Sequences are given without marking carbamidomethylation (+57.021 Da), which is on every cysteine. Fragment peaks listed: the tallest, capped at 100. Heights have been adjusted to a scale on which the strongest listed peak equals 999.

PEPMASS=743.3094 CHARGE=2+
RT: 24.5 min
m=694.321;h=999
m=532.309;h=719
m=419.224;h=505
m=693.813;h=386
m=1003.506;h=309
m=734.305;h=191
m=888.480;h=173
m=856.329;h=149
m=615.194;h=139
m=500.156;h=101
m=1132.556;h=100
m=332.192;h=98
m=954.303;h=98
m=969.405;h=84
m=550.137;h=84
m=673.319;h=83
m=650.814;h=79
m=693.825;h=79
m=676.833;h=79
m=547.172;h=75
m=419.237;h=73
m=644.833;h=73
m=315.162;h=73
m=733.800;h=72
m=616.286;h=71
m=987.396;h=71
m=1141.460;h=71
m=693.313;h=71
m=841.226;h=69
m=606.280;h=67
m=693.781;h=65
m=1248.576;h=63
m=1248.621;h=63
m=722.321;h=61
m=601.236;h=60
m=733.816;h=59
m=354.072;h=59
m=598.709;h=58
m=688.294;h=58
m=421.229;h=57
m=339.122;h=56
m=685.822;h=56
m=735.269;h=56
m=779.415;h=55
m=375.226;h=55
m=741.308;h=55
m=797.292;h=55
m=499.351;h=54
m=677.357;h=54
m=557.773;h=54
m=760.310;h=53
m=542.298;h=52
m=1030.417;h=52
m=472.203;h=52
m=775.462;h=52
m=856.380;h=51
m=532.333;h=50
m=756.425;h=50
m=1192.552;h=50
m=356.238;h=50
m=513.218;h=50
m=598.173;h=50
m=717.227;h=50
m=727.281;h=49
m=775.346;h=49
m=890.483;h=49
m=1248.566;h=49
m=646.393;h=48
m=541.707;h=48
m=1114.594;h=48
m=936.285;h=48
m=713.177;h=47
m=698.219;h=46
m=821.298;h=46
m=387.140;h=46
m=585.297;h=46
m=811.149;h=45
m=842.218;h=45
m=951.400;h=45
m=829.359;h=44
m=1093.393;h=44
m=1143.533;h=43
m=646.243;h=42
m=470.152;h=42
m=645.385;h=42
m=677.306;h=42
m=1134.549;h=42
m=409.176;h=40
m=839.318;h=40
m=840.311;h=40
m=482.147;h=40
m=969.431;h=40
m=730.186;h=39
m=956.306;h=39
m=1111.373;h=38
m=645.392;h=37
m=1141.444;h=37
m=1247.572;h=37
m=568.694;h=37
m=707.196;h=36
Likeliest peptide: S[+79.9663]ADEDDQILSQGK
ID confidence: near certain
Formula: C56H93N16O29P
Theoretical neutral mass: 1484.6032 Da
Precursor error: +0.7 ppm
Intensity explained: 50%
Taxon: Homo sapiens
Specificity: one end was not made by the enzyme
Fragment ions: 694.321 prec-98(2+), 532.309 y5, 419.224 y4, 1003.506 y9, 734.305 prec-18(2+), 888.480 y8, 856.329 b8-98, 615.194 b6-98, 500.156 b5-98, 1132.556 y10, 332.192 y3, 954.303 b8, 969.405 b9-98, 650.814 y12-18(2+), 315.162 y3-17, 841.226 b7, 354.072 b3, 557.773 y10-18(2+), 472.203 int DDQI, 756.425 y7-17, 1248.566 y11 iso1, 936.285 b8-18, 713.177 b6, 645.392 y6, 1247.572 y11

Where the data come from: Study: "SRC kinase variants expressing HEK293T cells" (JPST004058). Species: Homo sapiens. Experimental condition: strain: HEK293T; material: cell lysate; extract: TiO2 phosphopeptide enrichment. The peptides result from digestion with trypsin.